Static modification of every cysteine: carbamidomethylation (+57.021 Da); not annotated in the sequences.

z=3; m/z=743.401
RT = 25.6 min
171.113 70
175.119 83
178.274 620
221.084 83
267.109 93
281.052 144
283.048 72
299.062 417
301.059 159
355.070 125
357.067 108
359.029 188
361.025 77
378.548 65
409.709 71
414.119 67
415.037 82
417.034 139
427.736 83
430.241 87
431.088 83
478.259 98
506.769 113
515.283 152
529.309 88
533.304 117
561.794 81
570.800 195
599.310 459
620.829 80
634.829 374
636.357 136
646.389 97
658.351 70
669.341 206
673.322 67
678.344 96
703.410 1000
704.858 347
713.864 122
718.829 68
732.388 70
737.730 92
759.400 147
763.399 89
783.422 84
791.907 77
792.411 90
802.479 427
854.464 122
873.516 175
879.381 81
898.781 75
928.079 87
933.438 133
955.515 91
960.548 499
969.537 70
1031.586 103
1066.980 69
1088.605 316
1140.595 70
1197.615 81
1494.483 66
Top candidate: TAHRAVFATGQGASAVGLTASVR [very strong, 99%]
Cleavages seen: 14 of 22 | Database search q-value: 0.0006 | Protein: DNA replication licensing factor MCM2 (MCM2, P29469) | Measured neutral mass: 2227.181 Da | Residues the ladder does not order: T1-V6, T19-V22
Identified fragments:
y7: 703.410
y10: 960.548
b12(2+): 599.310
y8: 802.479
b13(2+): 634.829
b15-H2O(2+): 704.858
y12: 1088.605
b14-H2O(2+): 669.341
b11(2+): 570.800
y9: 873.516
b6: 636.357
b15(2+): 713.864
b8: 854.464
y5: 533.304
b10(2+): 506.769
y11: 1031.586
b9(2+): 478.259
y6: 646.389
b14(2+): 678.344
precursor-NH3(3+): 737.730
b9: 955.515
b17(2+) 13C: 792.411
b16(2+): 763.399
b7: 783.422
b8(2+): 427.736
y1: 175.119
b12: 1197.615
b11-H2O(2+): 561.794
b17(2+): 791.907
b11: 1140.595
internal-AV: 171.113

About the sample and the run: organism=Saccharomyces cerevisiae. Sample conditions: run type: fraction series; material: purified MCM2-7 double hexamer-Sld3/Sld7 protein complex; treatment: BS3 crosslinking; dose: 5 mM BS3; extract: tryptic peptides, size exclusion enriched crosslinked peptides; fraction: SEC fraction 8. Digestion enzyme: trypsin. The mass spectrometer was Orbitrap Fusion Lumos.